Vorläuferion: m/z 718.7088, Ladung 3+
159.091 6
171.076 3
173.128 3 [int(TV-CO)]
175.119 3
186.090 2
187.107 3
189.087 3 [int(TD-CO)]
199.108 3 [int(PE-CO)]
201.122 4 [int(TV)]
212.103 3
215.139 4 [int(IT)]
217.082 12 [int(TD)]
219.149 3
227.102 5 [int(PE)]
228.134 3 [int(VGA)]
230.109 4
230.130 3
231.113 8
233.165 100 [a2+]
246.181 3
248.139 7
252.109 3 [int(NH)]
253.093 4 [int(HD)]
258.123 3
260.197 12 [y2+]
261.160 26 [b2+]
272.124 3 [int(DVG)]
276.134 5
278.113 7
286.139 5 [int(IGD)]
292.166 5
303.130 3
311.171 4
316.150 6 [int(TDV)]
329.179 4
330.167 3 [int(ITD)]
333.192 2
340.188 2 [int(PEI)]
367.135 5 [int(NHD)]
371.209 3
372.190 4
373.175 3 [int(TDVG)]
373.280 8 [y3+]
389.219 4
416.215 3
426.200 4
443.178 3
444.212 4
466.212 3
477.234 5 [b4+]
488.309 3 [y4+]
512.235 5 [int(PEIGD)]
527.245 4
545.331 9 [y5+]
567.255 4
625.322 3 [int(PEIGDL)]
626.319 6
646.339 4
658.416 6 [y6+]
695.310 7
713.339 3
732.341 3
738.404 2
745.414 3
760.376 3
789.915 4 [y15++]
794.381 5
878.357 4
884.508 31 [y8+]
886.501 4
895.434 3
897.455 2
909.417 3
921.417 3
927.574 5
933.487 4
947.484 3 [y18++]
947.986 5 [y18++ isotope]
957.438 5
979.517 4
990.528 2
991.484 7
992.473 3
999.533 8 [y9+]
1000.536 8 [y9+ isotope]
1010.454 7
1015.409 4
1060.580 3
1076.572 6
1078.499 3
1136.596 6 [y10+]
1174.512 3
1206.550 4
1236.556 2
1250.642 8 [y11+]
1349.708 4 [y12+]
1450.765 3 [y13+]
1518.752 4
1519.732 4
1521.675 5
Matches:
  FITDVGATVNHDPEIGDLLK | 0.99
Elemental formula: C96H152N24O32 | Calculated monoisotopic mass: 2153.1004 Da | Error: +1.9 ppm | Intensity explained: 58% | Backbone bonds with an ion: 14 of 19 | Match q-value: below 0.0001 | Measured neutral mass: 2153.105 Da
Probable co-eluting peptide: QFLFISSAGIYKPTDEPPHVEGDVVK (4+), giving y2+ at 246.181, b2+ at 276.134, b3+ at 389.219, y6+ at 646.339, y7+ at 745.414, y9+ at 979.517, y10+ at 1076.572, y14+ at 1518.752

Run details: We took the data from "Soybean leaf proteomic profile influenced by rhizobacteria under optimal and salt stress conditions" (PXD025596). Material from Glycine max was analysed. Sample details: material: leaf; setting: growth chamber, vermiculite; time: 28 days after planting. Peptides were generated by digestion with trypsin. The mass spectrometer was Q Exactive HF.